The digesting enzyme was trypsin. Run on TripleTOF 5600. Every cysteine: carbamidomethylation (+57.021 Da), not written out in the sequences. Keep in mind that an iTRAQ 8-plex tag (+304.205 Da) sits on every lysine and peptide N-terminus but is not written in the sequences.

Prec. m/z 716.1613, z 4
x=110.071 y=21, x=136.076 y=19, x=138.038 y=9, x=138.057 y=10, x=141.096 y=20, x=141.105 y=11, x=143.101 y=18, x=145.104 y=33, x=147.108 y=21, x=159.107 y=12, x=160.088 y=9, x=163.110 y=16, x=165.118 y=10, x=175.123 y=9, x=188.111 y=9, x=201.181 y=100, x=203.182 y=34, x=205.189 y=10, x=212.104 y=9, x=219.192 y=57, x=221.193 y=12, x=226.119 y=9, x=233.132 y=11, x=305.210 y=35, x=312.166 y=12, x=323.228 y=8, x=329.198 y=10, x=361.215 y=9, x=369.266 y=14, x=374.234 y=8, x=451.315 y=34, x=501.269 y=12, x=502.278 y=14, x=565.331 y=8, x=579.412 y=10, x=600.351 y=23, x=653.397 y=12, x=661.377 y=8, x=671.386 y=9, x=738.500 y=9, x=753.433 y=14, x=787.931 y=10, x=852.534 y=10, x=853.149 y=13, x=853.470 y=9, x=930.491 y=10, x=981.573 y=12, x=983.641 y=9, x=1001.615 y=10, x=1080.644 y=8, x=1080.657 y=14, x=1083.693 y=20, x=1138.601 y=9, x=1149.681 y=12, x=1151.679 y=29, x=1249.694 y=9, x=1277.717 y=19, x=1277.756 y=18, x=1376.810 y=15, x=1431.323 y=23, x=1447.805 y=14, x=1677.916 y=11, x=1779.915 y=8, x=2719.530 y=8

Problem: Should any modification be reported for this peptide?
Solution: Nope.

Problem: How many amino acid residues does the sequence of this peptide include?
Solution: 14 residues.

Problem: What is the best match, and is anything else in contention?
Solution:
1) KYTFEVESADAEKK (confidence 99%)

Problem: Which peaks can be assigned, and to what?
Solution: y1 451.32, y4 1083.69, b1++ 369.27, b3 1001.62, b5 1277.72, b6 1376.81, b7++ 753.43, b8-H2O++ 787.93, Imm-Y 136.08, whole tag 305.21